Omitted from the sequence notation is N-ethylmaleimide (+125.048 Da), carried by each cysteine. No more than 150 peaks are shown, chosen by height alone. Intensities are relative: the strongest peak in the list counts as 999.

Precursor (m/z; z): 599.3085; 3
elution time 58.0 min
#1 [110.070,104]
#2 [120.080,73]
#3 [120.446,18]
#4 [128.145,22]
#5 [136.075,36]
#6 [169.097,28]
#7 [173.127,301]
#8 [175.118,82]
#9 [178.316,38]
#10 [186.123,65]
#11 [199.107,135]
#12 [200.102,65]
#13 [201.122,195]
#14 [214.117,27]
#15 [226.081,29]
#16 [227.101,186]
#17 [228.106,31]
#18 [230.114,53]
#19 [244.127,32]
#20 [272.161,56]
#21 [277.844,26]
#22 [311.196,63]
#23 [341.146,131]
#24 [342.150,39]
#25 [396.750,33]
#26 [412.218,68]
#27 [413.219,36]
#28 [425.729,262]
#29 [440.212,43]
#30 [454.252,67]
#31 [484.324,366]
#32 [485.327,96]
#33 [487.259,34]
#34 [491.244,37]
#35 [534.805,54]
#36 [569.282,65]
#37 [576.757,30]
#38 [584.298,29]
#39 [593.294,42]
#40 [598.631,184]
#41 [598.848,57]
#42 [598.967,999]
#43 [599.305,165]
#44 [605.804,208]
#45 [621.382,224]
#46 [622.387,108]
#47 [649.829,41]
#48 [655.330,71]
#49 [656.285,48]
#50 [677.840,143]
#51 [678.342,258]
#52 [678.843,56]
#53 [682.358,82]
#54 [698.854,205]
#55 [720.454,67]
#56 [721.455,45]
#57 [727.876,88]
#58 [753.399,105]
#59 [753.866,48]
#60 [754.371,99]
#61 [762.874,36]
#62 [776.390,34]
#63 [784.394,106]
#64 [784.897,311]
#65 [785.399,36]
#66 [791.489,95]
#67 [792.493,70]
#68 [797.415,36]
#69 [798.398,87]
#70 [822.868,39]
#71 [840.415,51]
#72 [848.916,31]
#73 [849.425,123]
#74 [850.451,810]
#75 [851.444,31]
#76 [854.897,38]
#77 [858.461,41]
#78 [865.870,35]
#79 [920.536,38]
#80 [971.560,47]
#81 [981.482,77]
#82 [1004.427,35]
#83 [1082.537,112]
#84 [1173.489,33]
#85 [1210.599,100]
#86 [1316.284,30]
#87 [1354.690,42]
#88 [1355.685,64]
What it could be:
1. SLAQSVGATMPALDAAHR - 99%
Mods: none
Chemical formula: C75H126N24O25S
Calculated mass: 1794.9047 Da
Precursor neutral mass: 1794.904 Da
Matched peaks:
ion	m/z
y1	175.118
y4	454.252
y5	569.282
y6	682.358
y7	753.399
y8	850.451
y8(2+)	425.729
y9	981.482
y9(2+)	491.244
y10	1082.537
y12	1210.599
y12(2+)	605.804
y13(2+)	655.330
y14(2+)	698.854
y15(2+)	762.874
y16(2+)	798.398
b2	201.122
b3	272.161
b5	487.259
y15-H2O(2+)	753.866
y15-NH3(2+)	754.371
b9-H2O	797.415
a2	173.127
p-H2O(3+)	593.294
p(3+)	599.305
int(PA)	169.097
int(AQ)	200.102
int(GAT)	230.114
int(SVG)	244.127
int(MPAL)	413.219
immonium H	110.070

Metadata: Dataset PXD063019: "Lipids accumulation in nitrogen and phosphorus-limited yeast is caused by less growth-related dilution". Organisms in this study: Yarrowia lipolytica and Rhodotorula toruloides. The sample: strain: IFO0880; material: cells; method: label-free data-dependent acquisition, Orbitrap Fusion Lumos. The proteins had been digested by trypsin. Precursor fragmentation: HCD.